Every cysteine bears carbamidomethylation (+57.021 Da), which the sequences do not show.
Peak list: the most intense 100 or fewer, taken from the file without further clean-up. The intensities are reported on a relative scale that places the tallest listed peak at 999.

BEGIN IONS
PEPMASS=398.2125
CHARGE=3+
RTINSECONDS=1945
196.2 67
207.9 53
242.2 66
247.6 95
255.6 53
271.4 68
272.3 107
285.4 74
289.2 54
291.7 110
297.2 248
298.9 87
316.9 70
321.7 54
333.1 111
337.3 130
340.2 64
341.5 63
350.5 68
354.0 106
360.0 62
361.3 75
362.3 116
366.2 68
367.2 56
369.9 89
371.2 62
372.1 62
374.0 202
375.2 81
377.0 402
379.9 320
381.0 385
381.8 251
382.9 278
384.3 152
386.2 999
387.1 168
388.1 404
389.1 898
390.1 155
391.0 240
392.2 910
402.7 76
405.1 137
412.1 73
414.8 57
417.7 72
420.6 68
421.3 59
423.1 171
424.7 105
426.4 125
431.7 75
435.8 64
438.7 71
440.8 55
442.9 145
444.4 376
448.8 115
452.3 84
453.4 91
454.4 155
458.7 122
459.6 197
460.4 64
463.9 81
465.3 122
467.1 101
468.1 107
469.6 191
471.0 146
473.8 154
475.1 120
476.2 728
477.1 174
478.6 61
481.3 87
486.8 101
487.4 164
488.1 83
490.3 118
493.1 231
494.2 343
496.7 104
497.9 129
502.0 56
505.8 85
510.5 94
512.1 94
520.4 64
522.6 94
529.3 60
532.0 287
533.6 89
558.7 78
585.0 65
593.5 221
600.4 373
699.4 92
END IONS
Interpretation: KLQTEVAEM(ox)K [0.95]
Modified residues: oxidation on M9 | Chemical formula: C50H89N13O18S | Mass error: -1.0 ppm | Explained intensity: 29% | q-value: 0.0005 | Protein match: Kinesin-like protein KIF21B (Kif21b, F1M5N7) | Protein positions: 743-752 | Measured neutral mass: 1191.616 Da | Residues the ladder does not order: K1-L2, Q3-E5, E8-K10
Ions assigned:
m/z 423.1: y3
m/z 494.2: y4
m/z 593.5: y5
m/z 297.2: y5^2
m/z 476.2: y8^2
m/z 242.2: b2
m/z 600.4: b5
m/z 699.4: b6
m/z 386.2: b7^2
m/z 453.4: b4-18
m/z 377.0: b7-18^2
m/z 392.2: precursor-18^3

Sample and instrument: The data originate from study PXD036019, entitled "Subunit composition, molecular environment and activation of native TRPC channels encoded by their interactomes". Species listed for the study: Mus musculus and Rattus norvegicus. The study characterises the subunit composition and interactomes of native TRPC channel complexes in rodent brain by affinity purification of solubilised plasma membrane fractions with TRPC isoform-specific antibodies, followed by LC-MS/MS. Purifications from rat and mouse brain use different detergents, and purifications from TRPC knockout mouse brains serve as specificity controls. Cleaved with trypsin. Low-resolution MS/MS; allow 0.5 m/z on fragment masses.